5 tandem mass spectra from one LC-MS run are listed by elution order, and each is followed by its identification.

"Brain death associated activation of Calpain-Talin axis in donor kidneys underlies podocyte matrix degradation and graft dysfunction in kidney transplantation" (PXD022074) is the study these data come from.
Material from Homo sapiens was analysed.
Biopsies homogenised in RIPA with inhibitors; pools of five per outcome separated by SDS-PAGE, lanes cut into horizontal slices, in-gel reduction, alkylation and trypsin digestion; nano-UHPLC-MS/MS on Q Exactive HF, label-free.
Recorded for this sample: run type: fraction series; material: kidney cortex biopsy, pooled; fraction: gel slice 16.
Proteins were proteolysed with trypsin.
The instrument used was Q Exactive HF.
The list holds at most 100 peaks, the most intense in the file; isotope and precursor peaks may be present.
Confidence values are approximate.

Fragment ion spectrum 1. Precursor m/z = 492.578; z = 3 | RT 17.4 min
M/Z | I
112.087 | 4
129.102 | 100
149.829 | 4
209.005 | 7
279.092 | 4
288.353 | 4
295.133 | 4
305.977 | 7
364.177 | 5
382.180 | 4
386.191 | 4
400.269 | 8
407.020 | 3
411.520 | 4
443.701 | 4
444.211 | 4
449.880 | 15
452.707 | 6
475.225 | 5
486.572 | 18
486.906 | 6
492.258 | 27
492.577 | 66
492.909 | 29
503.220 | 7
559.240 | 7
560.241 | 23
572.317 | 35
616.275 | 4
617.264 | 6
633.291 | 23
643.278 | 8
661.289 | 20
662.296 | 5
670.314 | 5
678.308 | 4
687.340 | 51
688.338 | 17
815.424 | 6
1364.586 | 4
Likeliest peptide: RDSSGGTKDGDRPK
Conf.: highly likely, 90%
Could also be: n/a
Calculated mass: 1474.7124 Da | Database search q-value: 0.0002
Marked peaks: y3 (400.269), y5 (572.317), y6 (687.340), y7 (815.424), b5 (503.220), b6 (560.241), b7 (661.289), b9 2+ (452.707), y1-H2O (129.102), y6-NH3 (670.314), b7-H2O (643.278), b8-H2O 2+ (386.191), b9-H2O 2+ (443.701), a5 (475.225), a7 (633.291), prec-H2O 3+ (486.572), prec 3+ (492.577), imm. R-NH3 (112.087), prec-H2O 3+ isotope (486.906), prec 3+ isotope (492.909), b7 isotope (662.296), y6 isotope (688.338)

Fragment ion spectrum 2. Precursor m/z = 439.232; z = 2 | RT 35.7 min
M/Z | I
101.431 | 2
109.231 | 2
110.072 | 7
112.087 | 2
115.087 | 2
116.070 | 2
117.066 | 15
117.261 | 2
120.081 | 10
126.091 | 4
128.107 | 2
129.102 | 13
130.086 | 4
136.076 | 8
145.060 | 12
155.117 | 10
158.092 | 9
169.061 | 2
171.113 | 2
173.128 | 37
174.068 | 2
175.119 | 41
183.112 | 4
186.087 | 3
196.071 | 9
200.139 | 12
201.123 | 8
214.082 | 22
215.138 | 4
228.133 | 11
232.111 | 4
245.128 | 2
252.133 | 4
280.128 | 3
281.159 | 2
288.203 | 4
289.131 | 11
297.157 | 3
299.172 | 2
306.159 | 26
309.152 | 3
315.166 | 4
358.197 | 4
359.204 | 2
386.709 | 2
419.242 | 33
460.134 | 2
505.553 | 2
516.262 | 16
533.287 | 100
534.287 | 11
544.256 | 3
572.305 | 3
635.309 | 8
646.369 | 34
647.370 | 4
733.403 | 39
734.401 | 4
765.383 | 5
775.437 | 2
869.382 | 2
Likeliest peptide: GSSLNIMR
Conf.: almost certain, 99%
Could also be: n/a
Calculated mass: 876.4487 Da | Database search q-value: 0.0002
Marked peaks: y1 (175.119), y2 (306.159), y3 (419.242), y4 (533.287), y5 (646.369), y6 (733.403), b2 (145.060), b6 (572.305), y1-NH3 (158.092), y2-NH3 (289.131), y4-NH3 (516.262), y6-H2O 2+ (358.197), b3-H2O (214.082), a2 (117.066), int. SL-CO (173.128), int. SL-H2O (183.112), int. LN-CO (200.139), int. SL (201.123), int. LN (228.133), int. SLN-H2O (297.157), int. SLN (315.166), imm. R-NH3 (112.087), y4 isotope (534.287), y5 isotope (647.370), y6 isotope (734.401)

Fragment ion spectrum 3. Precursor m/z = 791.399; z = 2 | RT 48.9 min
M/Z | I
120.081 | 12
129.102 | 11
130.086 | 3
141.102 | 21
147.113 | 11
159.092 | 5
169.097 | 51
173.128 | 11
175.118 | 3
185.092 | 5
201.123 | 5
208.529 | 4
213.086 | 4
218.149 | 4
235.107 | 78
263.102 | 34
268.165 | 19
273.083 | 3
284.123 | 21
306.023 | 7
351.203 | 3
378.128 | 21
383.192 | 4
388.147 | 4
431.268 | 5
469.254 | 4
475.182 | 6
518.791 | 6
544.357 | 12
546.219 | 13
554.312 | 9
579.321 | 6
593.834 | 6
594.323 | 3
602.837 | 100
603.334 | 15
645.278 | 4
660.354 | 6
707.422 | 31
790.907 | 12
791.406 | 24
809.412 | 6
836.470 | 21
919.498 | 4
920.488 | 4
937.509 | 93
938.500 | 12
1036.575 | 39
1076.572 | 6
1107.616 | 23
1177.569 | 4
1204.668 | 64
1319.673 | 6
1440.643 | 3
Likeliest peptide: DFDPAVTEYIQRK
Conf.: almost certain, 99%
Could also be: n/a
Calculated mass: 1580.7835 Da | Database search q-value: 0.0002
Marked peaks: y1 (147.113), y3 (431.268), y4 (544.357), y5 (707.422), y6 (836.470), y7 (937.509), y7 2+ (469.254), y8 (1036.575), y8 2+ (518.791), y9 (1107.616), y9 2+ (554.312), y10 (1204.668), y10 2+ (602.837), y11 2+ (660.354), b2 (263.102), b3 (378.128), b4 (475.182), b5 (546.219), b6 (645.278), y1-H2O (129.102), y1-NH3 (130.086), y7-H2O (919.498), y7-NH3 (920.488), y10-H2O 2+ (593.834), y10-NH3 2+ (594.323), a2 (235.107), int. PA-CO (141.102), int. PA (169.097), int. VT-CO (173.128), int. DP-CO (185.092), int. VT (201.123), int. DP (213.086), int. PAV (268.165), int. DPA (284.123), int. DPAV (383.192), imm. F (120.081), y10 2+ isotope (603.334)

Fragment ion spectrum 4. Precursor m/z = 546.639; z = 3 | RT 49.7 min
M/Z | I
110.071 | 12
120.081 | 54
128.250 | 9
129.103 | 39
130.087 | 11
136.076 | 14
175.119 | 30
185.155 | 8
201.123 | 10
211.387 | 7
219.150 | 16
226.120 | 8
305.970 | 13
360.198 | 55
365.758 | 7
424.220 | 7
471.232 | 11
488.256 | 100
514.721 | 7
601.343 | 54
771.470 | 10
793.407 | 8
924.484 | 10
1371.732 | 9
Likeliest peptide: FVDKLYTGLIQGQR
Conf.: highly likely, 90%
Could also be: n/a
Calculated mass: 1636.8937 Da | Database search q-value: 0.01
Marked peaks: y1 (175.119), y3 (360.198), y4 (488.256), y5 (601.343), b8 (924.484), y4-NH3 (471.232), a2 (219.150), imm. F (120.081), imm. Y (136.076)

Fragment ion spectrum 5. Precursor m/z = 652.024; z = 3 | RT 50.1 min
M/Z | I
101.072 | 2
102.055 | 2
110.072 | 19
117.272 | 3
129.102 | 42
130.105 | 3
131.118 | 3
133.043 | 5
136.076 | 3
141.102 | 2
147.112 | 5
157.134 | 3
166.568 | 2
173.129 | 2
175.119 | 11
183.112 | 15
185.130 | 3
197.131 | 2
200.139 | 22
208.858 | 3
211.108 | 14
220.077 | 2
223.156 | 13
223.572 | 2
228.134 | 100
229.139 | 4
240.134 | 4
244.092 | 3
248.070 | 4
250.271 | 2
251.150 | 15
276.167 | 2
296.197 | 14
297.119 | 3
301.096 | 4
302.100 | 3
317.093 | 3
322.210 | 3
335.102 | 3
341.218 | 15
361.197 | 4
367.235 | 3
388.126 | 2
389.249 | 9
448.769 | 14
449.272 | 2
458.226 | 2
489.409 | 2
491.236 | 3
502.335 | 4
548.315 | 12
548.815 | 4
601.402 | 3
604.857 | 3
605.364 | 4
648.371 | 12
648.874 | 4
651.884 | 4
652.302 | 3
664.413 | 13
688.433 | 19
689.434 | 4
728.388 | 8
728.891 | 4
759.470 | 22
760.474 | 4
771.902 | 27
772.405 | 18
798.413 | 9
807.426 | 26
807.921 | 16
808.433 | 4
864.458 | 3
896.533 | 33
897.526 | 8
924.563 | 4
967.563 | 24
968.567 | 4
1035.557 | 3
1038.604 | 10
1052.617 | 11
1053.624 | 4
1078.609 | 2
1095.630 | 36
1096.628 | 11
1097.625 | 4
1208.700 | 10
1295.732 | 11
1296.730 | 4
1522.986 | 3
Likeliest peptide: INIASC[+57.0215]SLGAAHASVILTR
Conf.: almost certain, 99%
Could also be: n/a
Calculated mass: 1953.0466 Da | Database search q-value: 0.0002
Marked peaks: y1 (175.119), y2 (276.167), y3 (389.249), y4 (502.335), y5 (601.402), y6 (688.433), y7 (759.470), y8 (896.533), y8 2+ (448.769), y9 (967.563), y10 (1038.604), y11 (1095.630), y11 2+ (548.315), y12 (1208.700), y12 2+ (604.857), y13 (1295.732), y13 2+ (648.371), y14 2+ (728.388), y15 2+ (771.902), y16 2+ (807.426), b2 (228.134), b3 (341.218), y11-NH3 (1078.609), y16-H2O 2+ (798.413), b2-NH3 (211.108), a2 (200.139), int. IA-CO (157.134), int. IA (185.130), int. SC[+57.0215] (248.070), int. SC[+57.0215]S-H2O (317.093), int. SC[+57.0215]S (335.102), imm. H (110.072), imm. C(cam) (133.043), b2 isotope (229.139), y8 2+ isotope (449.272), y11 2+ isotope (548.815), y12 2+ isotope (605.364), y13 2+ isotope (648.874), y6 isotope (689.434), y14 2+ isotope (728.891), y7 isotope (760.474), y15 2+ isotope (772.405), y16 2+ isotope (807.921), y9 isotope (968.567), y11 isotope (1096.628), y11 2nd isotope (1097.625), y13 isotope (1296.730)